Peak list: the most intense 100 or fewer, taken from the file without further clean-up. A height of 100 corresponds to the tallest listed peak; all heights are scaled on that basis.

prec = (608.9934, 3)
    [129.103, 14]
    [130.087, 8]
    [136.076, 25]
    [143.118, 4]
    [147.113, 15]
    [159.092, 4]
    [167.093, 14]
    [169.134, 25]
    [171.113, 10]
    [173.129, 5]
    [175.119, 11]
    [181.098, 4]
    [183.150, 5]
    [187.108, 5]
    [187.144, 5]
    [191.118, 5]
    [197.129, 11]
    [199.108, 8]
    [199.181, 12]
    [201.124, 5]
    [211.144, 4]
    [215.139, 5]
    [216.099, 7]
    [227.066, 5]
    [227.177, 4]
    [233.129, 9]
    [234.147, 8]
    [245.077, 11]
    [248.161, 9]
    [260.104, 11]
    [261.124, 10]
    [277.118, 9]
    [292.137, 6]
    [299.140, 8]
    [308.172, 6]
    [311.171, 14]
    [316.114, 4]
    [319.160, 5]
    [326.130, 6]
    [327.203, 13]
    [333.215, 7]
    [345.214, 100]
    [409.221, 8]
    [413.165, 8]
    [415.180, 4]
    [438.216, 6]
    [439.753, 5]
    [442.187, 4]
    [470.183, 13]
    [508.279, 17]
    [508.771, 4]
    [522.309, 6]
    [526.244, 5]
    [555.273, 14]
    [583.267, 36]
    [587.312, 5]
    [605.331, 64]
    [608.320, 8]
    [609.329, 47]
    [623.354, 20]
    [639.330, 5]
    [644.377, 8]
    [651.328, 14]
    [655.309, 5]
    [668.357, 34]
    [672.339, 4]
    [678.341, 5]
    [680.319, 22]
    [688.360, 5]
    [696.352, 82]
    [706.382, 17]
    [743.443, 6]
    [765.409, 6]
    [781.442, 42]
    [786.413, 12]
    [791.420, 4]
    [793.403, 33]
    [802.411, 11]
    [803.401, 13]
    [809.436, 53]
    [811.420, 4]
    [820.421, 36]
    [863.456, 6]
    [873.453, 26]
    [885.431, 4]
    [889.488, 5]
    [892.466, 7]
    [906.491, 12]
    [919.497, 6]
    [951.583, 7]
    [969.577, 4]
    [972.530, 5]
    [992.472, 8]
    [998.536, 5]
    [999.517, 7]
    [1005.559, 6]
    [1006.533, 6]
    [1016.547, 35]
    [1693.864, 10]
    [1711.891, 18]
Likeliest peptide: IGSMH[+57.0215]LLPVNTPYPTK (prob. 45%); or IGSM[+57.0215]HLLPVNTPYPTK (prob. 15%); or [+57.0215]-IGSMHLLPVNTPYPTK (prob. 10%); or something unlisted (prob. 30%)
Neutral mass: 1823.958 Da
Marked peaks (best match): 345.214 y3, 696.352 b6, 605.331 y5, 809.436 b7, 781.442 a7, 820.421 y7, 583.267 b5, 1016.547 y9, 668.357 a6, 169.134 internal PV-CO, 136.076 Y immonium, 1711.891 y15, 508.279 y4, 706.382 y6, 147.113 y1, 129.103 y1-H2O, 311.171 internal PVN, 555.273 a5, 803.401 y7-NH3, 327.203 y3-H2O, 470.183 internal GSMH[+57.0215], 906.491 b8, 199.181 internal LL-CO, 802.411 y7-H2O, 197.129 internal PV, 261.124 internal PY, 1693.864 y15-H2O, 171.113 b2, 248.161 y2, 233.129 internal PY-CO, 199.108 internal TP, 130.087 y1-NH3, 999.517 y9-NH3, 216.099 internal NT, 292.137 b5++, 308.172 internal H[+57.0215]L, 1005.559 b9, 919.497 y8, 326.130 internal MH[+57.0215], 678.341 b6-H2O, 998.536 y9-H2O, 183.150 internal LP-CO, 526.244 internal SMH[+57.0215]L, 227.177 internal LL, 181.098 internal TP-H2O, 508.771 y9++, 211.144 internal LP, 143.118 a2, 791.420 b7-H2O, 672.339 internal PVNTPY

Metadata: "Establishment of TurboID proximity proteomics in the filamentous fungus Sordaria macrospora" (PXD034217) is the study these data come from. Taxon: Sordaria macrospora. Sample details: material: mycelium; medium: Sordaria Westergaard's medium with 50 nM biotin and 40 mg/L arginine; time: 4 days growth; treatment: biotin boost 10 µM, 30 min; extract: biotin affinity purification (Strep-Tactin). Enzyme used for proteolysis: trypsin. For these measurements the instrument was Q Exactive HF. Fragment peaks have been charge-reduced to 1+ wherever their charge could be determined.